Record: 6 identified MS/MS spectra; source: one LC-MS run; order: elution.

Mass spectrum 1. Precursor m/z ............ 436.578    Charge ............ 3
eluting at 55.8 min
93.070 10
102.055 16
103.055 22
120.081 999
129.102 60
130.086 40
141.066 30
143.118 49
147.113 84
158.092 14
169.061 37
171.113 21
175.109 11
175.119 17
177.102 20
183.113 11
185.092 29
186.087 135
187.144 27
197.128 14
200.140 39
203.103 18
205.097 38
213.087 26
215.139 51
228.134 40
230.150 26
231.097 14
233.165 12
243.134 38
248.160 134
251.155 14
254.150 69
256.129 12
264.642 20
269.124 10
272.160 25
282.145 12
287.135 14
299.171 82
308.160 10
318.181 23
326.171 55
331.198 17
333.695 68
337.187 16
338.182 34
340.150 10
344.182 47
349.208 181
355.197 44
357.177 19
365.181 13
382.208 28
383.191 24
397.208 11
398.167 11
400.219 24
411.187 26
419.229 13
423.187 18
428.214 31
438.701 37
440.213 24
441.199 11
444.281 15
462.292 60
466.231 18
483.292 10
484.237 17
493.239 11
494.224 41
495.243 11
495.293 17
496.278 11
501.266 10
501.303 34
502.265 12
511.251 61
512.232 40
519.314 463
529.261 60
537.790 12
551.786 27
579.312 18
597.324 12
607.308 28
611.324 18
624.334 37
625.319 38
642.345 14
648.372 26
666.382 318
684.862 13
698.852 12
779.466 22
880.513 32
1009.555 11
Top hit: ANLETLFGLTTK (0.99)
PTMs: none; Explained intensity: 85%
Fragment matches: 120.081 [imm. F]; 519.314 [y5]; 666.382 [y6]; 349.208 [y3]; 186.087 [b2]; 248.160 [y2]; 147.113 [y1]; 299.171 [b3]; 254.150 [internal GLT-H2O]; 333.695 [y6++]; 511.251 [b5-H2O]; 529.261 [b5]; 129.102 [y1-H2O]; 462.292 [y4]; 326.171 [internal LET-H2O]; 215.139 [internal TL]; 143.118 [internal GL-CO]; 344.182 [internal LET]; 228.134 [internal NL]; 512.232 [b5-NH3]; 130.086 [y1-NH3]; 200.140 [internal NL-CO]; 205.097 [internal FG]; 243.134 [internal LE]; 625.319 [b6-NH3]; 624.334 [b6-H2O]; 169.061 [b2-NH3]; 501.303 [y5-H2O]; 880.513 [y8]; 428.214 [b4]; 185.092 [internal TT-H2O]; 187.144 [internal TL-CO]; 230.150 [y2-H2O]; 648.372 [y6-H2O]; 411.187 [b4-NH3]; 213.087 [internal ET-H2O]; 272.160 [internal GLT]; 400.219 [a4]; 318.181 [internal LFG]; 779.466 [y7]; 171.113 [internal GL]; 177.102 [internal FG-CO]; 357.177 [internal NLE]; 203.103 [internal TT]; 331.198 [y3-H2O]; 102.055 [imm. E]; 337.187 [y9+++]; 444.281 [y4-H2O]; 251.155 [y5-H2O++]; 197.128 [internal TL-H2O]; 231.097 [internal ET]; 158.092 [a2]; 642.345 [b6]; 419.229 [internal TLFG]; 282.145 [b3-NH3]; 175.109 [y3++]; 496.278 [y9-H2O++]; 1009.555 [y9]; 501.266 [a5]

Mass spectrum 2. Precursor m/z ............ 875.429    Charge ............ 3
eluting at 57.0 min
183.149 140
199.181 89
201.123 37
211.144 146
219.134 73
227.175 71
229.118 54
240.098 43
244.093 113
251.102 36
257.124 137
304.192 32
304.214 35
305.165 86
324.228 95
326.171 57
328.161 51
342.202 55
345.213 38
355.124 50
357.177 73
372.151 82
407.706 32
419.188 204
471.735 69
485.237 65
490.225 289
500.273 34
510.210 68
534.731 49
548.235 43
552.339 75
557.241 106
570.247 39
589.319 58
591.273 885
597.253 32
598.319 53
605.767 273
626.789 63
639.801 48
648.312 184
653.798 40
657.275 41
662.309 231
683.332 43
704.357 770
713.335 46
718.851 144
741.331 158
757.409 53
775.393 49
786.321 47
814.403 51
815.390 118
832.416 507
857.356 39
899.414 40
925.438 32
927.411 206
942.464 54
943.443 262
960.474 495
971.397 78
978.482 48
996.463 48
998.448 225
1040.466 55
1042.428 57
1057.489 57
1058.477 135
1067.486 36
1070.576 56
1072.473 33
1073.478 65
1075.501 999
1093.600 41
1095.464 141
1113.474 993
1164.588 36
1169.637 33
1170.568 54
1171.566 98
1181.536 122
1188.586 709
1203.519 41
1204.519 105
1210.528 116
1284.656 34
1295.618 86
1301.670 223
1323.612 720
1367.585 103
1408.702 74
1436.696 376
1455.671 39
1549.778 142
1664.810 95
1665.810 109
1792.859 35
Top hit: AANAEFHWADPLLLDQQLTADER (0.99)
PTMs: none; Explained intensity: 84%
Fragment matches: 1075.501 [y9]; 1113.474 [b10]; 591.273 [y5]; 704.357 [y6]; 1323.612 [b12]; 1188.586 [y10]; 832.416 [y7]; 960.474 [y8]; 1436.696 [b13]; 490.225 [y4]; 605.767 [b11++]; 943.443 [y8-NH3]; 662.309 [b12++]; 998.448 [b9]; 1301.670 [y11]; 927.411 [b8]; 419.188 [y3]; 741.331 [b7]; 211.144 [internal PL]; 718.851 [b13++]; 1549.778 [b14]; 1095.464 [b10-H2O]; 183.149 [internal PL-CO]; 257.124 [b3]; 1058.477 [y9-NH3]; 815.390 [y7-NH3]; 1210.528 [b11]; 244.093 [internal DQ]; 1665.810 [b15 isotope]; 557.241 [b10++]; 1171.566 [y10-NH3]; 1664.810 [b15]; 324.228 [internal PLL]; 199.181 [internal LL-CO]; 1295.618 [a12]; 372.151 [internal DQQ]; 552.339 [internal PLLLD]; 1408.702 [a13]; 357.177 [internal LDQ]; 227.175 [internal LL]; 471.735 [y8-H2O++]; 510.210 [internal HWAD]; 485.237 [internal LDQQ]; 326.171 [internal DPL]; 1057.489 [y9-H2O]; 342.202 [internal LLD]; 229.118 [internal LD]; 1170.568 [y10-H2O]; 814.403 [y7-H2O]; 328.161 [b4]; 775.393 [b14++]; 713.335 [a7]; 240.098 [b3-NH3]; 548.235 [b10-H2O++]; 653.798 [b12-NH3++]; 899.414 [a8]; 201.123 [internal LD-CO]; 1792.859 [b16]; 597.253 [b11-NH3++]; 407.706 [y7-H2O++]

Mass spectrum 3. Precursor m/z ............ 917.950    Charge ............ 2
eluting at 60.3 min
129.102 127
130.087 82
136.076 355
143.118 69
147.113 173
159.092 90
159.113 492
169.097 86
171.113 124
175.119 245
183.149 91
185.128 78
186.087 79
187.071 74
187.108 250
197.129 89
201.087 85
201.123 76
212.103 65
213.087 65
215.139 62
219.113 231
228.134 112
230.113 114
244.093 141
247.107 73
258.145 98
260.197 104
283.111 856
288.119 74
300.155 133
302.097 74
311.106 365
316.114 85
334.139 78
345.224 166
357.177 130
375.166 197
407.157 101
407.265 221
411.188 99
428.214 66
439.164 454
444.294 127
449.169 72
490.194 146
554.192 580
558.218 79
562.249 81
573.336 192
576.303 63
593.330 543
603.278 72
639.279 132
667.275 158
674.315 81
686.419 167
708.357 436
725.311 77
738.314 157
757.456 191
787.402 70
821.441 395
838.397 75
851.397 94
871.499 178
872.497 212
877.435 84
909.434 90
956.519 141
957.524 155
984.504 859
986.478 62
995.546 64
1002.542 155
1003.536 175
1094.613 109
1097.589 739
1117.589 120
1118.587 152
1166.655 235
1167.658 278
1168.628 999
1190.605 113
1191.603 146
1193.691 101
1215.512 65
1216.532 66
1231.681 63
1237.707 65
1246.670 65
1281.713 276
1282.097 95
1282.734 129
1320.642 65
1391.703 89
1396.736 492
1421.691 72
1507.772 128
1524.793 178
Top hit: M[Oxidation]YQDLALYIDGEFIK (0.99)
PTMs: oxidation on M1; Explained intensity: 60%
Fragment matches: 1168.628 [y10]; 984.504 [y8]; 283.111 [a2]; 1097.589 [y9]; 554.192 [b4]; 593.330 [y5]; 1396.736 [y12]; 439.164 [b3]; 708.357 [y6]; 821.441 [y7]; 311.106 [b2]; 136.076 [imm. Y]; 1281.713 [y11]; 407.265 [y3]; 375.166 [b3-CH4SO]; 1524.793 [y13]; 147.113 [y1]; 667.275 [b5]; 738.314 [b6]; 490.194 [b4-CH4SO]; 244.093 [internal QD]; 300.155 [internal DLA]; 639.279 [a5]; 357.177 [internal QDL]; 1507.772 [y13-NH3]; 129.102 [y1-H2O]; 260.197 [y2]; 407.157 [internal YQD]; 851.397 [b7]; 909.434 [precursor-NH3++]; 130.087 [y1-NH3]; 674.315 [b6-CH4SO]; 334.139 [internal GEF]; 185.128 [internal LA]; 302.097 [internal DGE]; 187.071 [internal GE]; 247.107 [b2-CH4SO]; 449.169 [internal DGEF]; 603.278 [b5-CH4SO]; 787.402 [b7-CH4SO]; 428.214 [internal QDLA]; 576.303 [y5-NH3]
Apparently also in the isolation window: YANVAAALSTTGYGAVAPIPDAQTVLGR, charge 3, m/z 916.48; its peaks: 175.119 [y1]; 345.224 [y3]; 444.294 [y4]; 956.519 [y9]; 1166.655 [y11]

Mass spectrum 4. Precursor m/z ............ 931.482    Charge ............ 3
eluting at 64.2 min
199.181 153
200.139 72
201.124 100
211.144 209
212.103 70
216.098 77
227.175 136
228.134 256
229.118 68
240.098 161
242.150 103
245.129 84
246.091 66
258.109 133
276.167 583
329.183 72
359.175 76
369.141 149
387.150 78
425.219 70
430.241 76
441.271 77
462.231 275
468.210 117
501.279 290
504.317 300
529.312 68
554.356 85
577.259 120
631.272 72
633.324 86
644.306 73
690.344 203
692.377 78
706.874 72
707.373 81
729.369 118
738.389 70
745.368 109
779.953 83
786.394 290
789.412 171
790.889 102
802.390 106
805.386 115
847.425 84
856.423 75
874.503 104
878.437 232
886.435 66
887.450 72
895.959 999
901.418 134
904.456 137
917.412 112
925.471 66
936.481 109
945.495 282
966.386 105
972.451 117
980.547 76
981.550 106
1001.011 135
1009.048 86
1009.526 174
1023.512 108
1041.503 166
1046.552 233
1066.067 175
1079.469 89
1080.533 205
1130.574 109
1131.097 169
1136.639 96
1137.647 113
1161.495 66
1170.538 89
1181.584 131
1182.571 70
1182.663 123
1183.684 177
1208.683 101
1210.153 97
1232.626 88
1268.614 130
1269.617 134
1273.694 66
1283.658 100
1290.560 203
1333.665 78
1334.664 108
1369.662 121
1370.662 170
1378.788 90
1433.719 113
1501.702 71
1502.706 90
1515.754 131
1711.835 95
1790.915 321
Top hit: INTGFELQVPLFC[Carbamidomethyl]NIGDKIEIDTR (0.99)
PTMs: carbamidomethylation on C13; Explained intensity: 34%
Fragment matches: 895.959 [y15++]; 276.167 [y2]; 1790.915 [y15]; 945.495 [y16++]; 228.134 [b2]; 1046.552 [y9]; 1066.067 [y18++]; 1009.526 [y17++]; 1001.011 [y17-NH3++]; 729.369 [y6-NH3]; 1433.719 [y12]; 745.368 [internal PLFC[Carbamidomethyl]NI]; 1130.574 [y19++]; 936.481 [y16-H2O++]; 874.503 [y7]; 790.889 [y13++]; 1232.626 [y21++]; 633.324 [y5]; 847.425 [y14++]; 644.306 [b6-H2O]; 329.183 [b3]; 200.139 [a2]; 887.450 [y15-NH3++]; 925.471 [precursor-H2O+++]; 886.435 [b8-NH3]

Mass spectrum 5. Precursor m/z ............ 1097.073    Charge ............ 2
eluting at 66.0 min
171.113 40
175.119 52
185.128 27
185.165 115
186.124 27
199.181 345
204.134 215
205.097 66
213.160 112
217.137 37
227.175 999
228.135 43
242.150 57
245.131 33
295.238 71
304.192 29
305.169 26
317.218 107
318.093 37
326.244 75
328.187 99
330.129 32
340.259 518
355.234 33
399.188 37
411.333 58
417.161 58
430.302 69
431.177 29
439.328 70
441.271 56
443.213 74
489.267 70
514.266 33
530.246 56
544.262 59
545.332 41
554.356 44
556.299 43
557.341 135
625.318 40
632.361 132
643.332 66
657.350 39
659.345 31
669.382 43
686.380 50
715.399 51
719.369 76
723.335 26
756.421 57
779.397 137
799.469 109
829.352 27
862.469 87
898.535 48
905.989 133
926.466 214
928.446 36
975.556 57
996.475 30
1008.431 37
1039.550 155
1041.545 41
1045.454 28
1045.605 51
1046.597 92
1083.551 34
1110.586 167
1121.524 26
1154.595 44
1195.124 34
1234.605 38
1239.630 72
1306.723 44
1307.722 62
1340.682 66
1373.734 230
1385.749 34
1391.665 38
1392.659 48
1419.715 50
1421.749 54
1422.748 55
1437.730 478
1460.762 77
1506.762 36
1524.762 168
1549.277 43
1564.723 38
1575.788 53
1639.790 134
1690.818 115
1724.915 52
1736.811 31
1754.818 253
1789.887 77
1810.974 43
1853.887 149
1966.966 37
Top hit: ILIVDDSPTEALFM[Oxidation]SDLLGK (0.99)
PTMs: oxidation on M14; Explained intensity: 74%
Fragment matches: 227.175 [b2]; 340.259 [b3]; 1437.730 [y13]; 199.181 [a2]; 1754.818 [y16]; 1373.734 [y13-CH4SO]; 204.134 [y2]; 926.466 [y8]; 1524.762 [y14]; 1110.586 [y10]; 1039.550 [y9]; 1853.887 [y17]; 779.397 [y7]; 1639.790 [y15]; 632.361 [y6]; 1690.818 [y16-CH4SO]; 185.165 [internal IV-CO]; 213.160 [internal IV]; 317.218 [y3]; 328.187 [internal IVD]; 862.469 [y8-CH4SO]; 1789.887 [y17-CH4SO]; 1460.762 [y14-CH4SO]; 719.369 [y13++]; 326.244 [internal LIV]; 443.213 [internal IVDD]; 1239.630 [y11]; 439.328 [b4]; 430.302 [y4]; 1340.682 [y12]; 417.161 [internal VDDS]; 411.333 [a4]; 975.556 [y9-CH4SO]; 756.421 [b7]; 441.271 [internal LIVD]; 1575.788 [y15-CH4SO]; 715.399 [y7-CH4SO]; 1419.715 [y13-H2O]; 554.356 [b5]; 1154.595 [b11]; 669.382 [b6]; 545.332 [y5]; 171.113 [internal LG]; 1966.966 [y18]; 399.188 [internal PTEA]; 318.093 [internal DDS]; 1506.762 [y14-H2O]; 1083.551 [b10]; 330.129 [internal VDD]; 1736.811 [y16-H2O]; 659.345 [internal PTEALF]; 185.128 [internal AL]; 186.124 [y2-H2O]

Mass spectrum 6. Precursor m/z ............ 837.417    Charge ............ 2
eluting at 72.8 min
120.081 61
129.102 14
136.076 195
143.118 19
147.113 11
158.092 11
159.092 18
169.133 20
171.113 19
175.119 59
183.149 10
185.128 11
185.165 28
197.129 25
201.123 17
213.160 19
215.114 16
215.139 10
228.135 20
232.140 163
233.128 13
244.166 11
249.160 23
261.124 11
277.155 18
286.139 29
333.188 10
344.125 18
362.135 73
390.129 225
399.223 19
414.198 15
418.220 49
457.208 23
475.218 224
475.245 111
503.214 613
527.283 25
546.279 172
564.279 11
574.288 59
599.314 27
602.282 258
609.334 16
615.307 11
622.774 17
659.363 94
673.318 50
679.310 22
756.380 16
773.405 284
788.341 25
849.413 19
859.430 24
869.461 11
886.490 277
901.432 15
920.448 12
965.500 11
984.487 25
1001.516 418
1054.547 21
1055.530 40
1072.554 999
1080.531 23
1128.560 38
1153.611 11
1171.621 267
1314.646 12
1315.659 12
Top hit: [Gln->pyro-Glu]-QDYLVADINLAGWGR (0.99)
PTMs: cyclisation to pyroglutamate on the N-terminus; Explained intensity: 91%
Fragment matches: 1072.554 [y10]; 503.214 [b4]; 1001.516 [y9]; 773.405 [y7]; 886.490 [y8]; 1171.621 [y11]; 602.282 [b5]; 390.129 [b3]; 475.218 [a4]; 136.076 [imm. Y]; 546.279 [y5]; 232.140 [y2]; 475.245 [y4]; 659.363 [y6]; 362.135 [a3]; 574.288 [a5]; 175.119 [y1]; 673.318 [b6]; 418.220 [y3]; 1055.530 [y10-NH3]; 1128.560 [b10]; 286.139 [internal VAD]; 185.165 [internal LV-CO]; 984.487 [y9-NH3]; 788.341 [b7]; 249.160 [internal YL-CO]; 1054.547 [y10-H2O]; 228.135 [internal IN]; 399.223 [internal LVAD]; 213.160 [internal LV]; 143.118 [internal VA-CO]; 171.113 [internal VA]; 159.092 [imm. W]; 277.155 [internal YL]; 756.380 [y7-NH3]; 215.114 [y2-NH3]; 414.198 [internal ADIN]; 901.432 [b8]; 869.461 [y8-NH3]; 158.092 [y1-NH3]; 1153.611 [y11-H2O]; 185.128 [internal LA]

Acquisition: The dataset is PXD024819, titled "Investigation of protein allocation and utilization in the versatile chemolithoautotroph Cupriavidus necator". The origin of the sample is Cupriavidus necator H16. Digested with trypsin. Setup: Q Exactive HF, HCD.